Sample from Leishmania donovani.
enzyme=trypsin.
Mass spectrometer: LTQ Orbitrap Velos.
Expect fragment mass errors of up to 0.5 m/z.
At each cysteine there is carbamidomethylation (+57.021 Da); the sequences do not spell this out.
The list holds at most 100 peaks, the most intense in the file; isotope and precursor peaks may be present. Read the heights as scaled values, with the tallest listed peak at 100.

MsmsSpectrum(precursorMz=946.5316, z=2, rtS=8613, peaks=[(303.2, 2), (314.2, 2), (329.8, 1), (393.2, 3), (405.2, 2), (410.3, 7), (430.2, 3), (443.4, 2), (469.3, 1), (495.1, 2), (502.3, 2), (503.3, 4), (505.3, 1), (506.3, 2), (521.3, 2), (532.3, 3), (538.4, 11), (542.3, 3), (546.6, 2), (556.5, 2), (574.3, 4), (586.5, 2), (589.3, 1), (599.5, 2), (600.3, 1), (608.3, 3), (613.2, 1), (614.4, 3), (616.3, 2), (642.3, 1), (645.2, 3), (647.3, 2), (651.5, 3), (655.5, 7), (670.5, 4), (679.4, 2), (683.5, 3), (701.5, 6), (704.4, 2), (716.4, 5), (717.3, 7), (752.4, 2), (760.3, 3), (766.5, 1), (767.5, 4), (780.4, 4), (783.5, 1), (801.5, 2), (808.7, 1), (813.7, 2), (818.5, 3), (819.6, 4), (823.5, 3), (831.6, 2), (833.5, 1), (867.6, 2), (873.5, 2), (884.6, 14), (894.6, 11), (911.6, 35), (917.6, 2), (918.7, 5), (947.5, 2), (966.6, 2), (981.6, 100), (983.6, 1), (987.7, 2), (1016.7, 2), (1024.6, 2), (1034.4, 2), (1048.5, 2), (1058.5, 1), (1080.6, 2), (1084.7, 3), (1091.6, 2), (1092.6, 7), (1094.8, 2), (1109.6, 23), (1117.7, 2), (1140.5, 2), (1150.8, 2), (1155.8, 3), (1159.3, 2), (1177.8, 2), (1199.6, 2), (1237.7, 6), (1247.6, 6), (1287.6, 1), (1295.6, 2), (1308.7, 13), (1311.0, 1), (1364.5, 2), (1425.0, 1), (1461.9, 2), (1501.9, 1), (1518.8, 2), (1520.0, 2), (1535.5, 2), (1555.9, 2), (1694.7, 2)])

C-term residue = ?
R, arginine.

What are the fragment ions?
y2 +QR at 303.2 | y4 +AE at 503.3 | y5 +A at 574.3 | y6 +A at 645.2 | y7 +A at 716.4 | y9 +PA at 884.6 | y10 +P at 981.6 | y11 +Q at 1109.6 | y12 +Q at 1237.7 | y13 +A at 1308.7 | b6 at 655.5 | b8 +QQ at 911.6 | y11-NH3 at 1092.6 | b8-NH3 at 894.6

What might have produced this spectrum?
LFLPIAQQPPAAAAAEQR
Conf.: almost certain

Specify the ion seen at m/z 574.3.
Peak m/z 574.3 -> y5: the last 5 residues (AAEQR), charge 1+.

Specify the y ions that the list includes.
y2, y4, y5, y6, y7, y9, y10, y11, y12 and y13.

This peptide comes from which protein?
CFA20 domain-containing protein (CGC20_22665, A0A504Y936), residues 932 to 949; the same sequence is also encoded elsewhere (other genes: 1).